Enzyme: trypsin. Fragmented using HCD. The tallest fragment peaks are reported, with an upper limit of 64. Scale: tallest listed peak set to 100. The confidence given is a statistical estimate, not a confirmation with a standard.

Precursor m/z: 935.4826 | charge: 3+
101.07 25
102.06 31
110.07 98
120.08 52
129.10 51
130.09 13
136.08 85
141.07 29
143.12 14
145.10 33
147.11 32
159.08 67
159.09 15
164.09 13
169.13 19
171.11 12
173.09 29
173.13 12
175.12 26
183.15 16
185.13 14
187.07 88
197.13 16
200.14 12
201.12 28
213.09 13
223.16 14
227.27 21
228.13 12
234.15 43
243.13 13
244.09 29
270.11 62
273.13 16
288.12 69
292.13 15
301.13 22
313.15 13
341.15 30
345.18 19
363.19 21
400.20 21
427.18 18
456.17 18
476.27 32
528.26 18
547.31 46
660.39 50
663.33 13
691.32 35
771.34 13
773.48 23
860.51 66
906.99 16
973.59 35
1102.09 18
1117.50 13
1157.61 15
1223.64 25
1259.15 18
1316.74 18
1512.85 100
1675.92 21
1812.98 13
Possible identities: {"GETADQGAYVHYPVDDLLSILALESK": 0.90}
Modifications: none
Formula: C125H194N30O43
Calculated monoisotopic mass: 2803.3916 Da
Matched intensity: 80%
Backbone bonds with an ion: 17 of 25
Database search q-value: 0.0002
Neutral mass: 2803.426 Da
Residues the ladder does not order: G1-E2, D5-Q6, G7-V10, P13-V14, D15-L17
Ion assignments:
147.11 → y1
234.15 → y2
363.19 → y3
476.27 → y4
547.31 → y5
660.39 → y6
773.48 → y7
860.51 → y8
973.59 → y9
1316.74 → y12
1512.85 → y14
1675.92 → y15
1812.98 → y16
906.99 → y16^2
1102.09 → y20^2
1223.64 → y22^2
1259.15 → y23^2
187.07 → b2
288.12 → b3
129.10 → y1-H2O
130.09 → y1-NH3
345.18 → y3-H2O
173.09 → y3-H2O^2
1157.61 → y21-NH3^2
270.11 → b3-H2O
341.15 → b4-H2O
456.17 → b5-H2O
159.08 → a2
169.13 → int PV-CO
173.13 → int LS-CO
185.13 → int LA
197.13 → int PV
201.12 → int LS
243.13 → int LE
244.09 → int DQ
273.13 → int HY-CO
292.13 → int GAY
301.13 → int HY
400.20 → int YVH
427.18 → int PVDD
101.07 → immonium Q
102.06 → immonium E
110.07 → immonium H
136.08 → immonium Y